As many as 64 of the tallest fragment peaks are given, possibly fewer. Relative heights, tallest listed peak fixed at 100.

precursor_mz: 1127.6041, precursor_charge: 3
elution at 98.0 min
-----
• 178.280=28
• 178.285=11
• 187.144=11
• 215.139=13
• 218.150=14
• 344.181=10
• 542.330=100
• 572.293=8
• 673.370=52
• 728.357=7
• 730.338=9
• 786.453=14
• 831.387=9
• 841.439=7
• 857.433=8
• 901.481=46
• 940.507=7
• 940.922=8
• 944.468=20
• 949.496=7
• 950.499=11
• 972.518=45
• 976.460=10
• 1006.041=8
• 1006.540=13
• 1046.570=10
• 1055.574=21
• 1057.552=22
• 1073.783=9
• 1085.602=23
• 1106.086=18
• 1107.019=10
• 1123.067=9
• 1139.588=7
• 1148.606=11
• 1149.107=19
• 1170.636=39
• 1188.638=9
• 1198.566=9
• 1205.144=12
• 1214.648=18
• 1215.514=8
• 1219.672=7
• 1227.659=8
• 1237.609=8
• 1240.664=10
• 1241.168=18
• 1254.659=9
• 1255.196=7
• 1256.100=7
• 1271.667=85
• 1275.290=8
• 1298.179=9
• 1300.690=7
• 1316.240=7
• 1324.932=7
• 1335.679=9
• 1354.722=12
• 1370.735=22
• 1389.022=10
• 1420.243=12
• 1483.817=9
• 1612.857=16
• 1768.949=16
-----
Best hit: TKNEADATILIGGGGLTGVELVGELADIMPNLAK [99%]
Chemical formula: C147H250N38O50S
Precursor error: -0.1 ppm
Matched intensity: 75%
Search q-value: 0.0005
Organism: Bacillus subtilis
Annotation:
218.150 y2
542.330 y5
673.370 y6
786.453 y7
901.481 y8
972.518 y9
1085.602 y10
1214.648 y11
1271.667 y12
1370.735 y13
1483.817 y14
1106.086 y23(2+)
730.338 b7
831.387 b8
944.468 b9
1057.552 b10
1170.636 b11
1227.659 b12
1612.857 b17
1768.949 b19
949.496 b20(2+)
1006.041 b21(2+)
1055.574 b22(2+)
1148.606 b24(2+)
1205.144 b25(2+)
1240.664 b26(2+)
1298.179 b27(2+)
1354.722 b28(2+)
1420.243 b29(2+)
1046.570 b22-H2O(2+)
187.144 internal TI-CO
215.139 internal TI
1006.540 b21(2+) 13C
1149.107 b24(2+) 13C
1241.168 b26(2+) 13C

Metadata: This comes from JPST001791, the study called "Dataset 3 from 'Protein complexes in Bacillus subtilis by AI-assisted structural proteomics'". The sample analysed here came from Bacillus subtilis subsp. subtilis str. 168. Conditions of this sample: strain: 168; material: cells, soluble proteome; treatment: in-cell crosslinking with DSSO; extract: crosslinked peptides enriched by cation exchange and size exclusion chromatography. Digestion: trypsin. Source instrument: Orbitrap Fusion Lumos.